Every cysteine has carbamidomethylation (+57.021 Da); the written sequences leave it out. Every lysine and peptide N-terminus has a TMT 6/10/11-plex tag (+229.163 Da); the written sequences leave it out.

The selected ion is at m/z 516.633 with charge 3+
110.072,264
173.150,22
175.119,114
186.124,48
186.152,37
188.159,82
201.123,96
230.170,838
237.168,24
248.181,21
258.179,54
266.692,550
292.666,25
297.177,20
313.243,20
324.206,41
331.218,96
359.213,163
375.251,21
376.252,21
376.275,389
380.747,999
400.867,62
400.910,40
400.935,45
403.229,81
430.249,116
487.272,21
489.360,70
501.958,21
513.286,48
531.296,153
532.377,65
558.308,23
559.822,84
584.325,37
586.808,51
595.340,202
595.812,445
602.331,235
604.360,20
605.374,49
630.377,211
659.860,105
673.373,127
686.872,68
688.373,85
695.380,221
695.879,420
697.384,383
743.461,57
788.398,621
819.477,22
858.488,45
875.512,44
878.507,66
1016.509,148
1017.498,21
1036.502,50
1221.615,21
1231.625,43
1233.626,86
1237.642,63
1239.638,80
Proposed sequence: EATAADIDRK
Est. probability: 0.99
PTMs: only the fixed ones
Calculated mass: 1546.8721 Da
Explained intensity: 61%
Cleavages seen: 9 of 9
Neutral mass: 1546.877 Da
Order not shown by the fragments: none
Peak assignments:
m/z 380.747: y4++
m/z 230.170: intact tag
m/z 788.398: b6+
m/z 266.692: y2++
m/z 376.275: y1+
m/z 602.331: b4+
m/z 630.377: y3-NH3+
m/z 595.340: y9++
m/z 359.213: b1+
m/z 531.296: b3+
m/z 1016.509: b8+
m/z 673.373: b5+
m/z 430.249: b2+
m/z 331.218: a1+
m/z 559.822: y8++
m/z 532.377: y2+
m/z 743.461: y4-NH3+
m/z 258.179: y2-NH3++
m/z 586.808: b9++
m/z 513.286: b3-H2O+
m/z 858.488: y5-NH3+
m/z 875.512: y5+
m/z 324.206: y3++
m/z 584.325: b4-H2O+

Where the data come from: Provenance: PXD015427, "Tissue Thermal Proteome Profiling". The sample comes from Rattus norvegicus. Peptides were generated by digestion with trypsin. Run on Q Exactive, fragmented with HCD.